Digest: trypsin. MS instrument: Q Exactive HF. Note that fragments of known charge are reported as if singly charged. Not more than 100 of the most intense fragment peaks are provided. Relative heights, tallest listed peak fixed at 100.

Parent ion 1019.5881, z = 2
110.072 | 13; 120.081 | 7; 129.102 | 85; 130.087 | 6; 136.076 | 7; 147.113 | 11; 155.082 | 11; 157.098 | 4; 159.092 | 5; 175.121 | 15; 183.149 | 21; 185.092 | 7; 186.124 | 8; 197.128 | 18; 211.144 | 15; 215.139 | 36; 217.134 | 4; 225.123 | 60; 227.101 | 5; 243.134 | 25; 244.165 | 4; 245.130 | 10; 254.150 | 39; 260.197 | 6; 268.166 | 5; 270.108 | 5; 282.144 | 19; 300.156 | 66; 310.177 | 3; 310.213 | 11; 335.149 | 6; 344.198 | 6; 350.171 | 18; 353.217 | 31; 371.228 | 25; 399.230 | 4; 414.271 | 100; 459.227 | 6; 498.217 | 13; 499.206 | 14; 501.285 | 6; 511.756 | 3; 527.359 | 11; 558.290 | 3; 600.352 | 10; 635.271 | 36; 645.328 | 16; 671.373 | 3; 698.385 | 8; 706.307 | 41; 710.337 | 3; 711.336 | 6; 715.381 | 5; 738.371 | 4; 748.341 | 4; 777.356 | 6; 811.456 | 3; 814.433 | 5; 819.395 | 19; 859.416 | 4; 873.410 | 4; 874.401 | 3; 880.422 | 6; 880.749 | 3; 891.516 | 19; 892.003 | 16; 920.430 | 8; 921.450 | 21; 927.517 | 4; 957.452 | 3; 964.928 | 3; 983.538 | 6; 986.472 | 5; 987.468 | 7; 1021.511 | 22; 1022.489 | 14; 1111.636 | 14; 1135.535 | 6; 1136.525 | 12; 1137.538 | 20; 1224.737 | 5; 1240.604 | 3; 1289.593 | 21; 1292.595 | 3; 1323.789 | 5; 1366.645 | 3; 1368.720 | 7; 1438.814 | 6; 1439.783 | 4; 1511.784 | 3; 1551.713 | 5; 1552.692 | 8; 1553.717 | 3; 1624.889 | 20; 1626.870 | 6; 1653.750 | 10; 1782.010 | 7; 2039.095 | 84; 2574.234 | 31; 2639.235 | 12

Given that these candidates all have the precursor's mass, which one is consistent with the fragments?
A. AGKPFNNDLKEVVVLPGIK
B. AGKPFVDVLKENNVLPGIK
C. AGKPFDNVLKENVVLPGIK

Option B. The matched b and y ions number 8 for A, 17 for B and 8 for C.

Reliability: 99%
Ions assigned: 147.113 = y1, 260.197 = y2, 414.271 = y4, 527.359 = y5, 983.538 = y9, 1111.636 = y10, 1224.737 = y11, 1323.789 = y12, 1438.814 = y13, 1782.010 = y16, 891.516 = y16^2, 501.285 = b5, 600.352 = b6, 715.381 = b7, 814.433 = b8, 927.517 = b9, 1624.889 = b15, 129.102 = y1-18, 130.087 = y1-17, 120.081 = Imm-F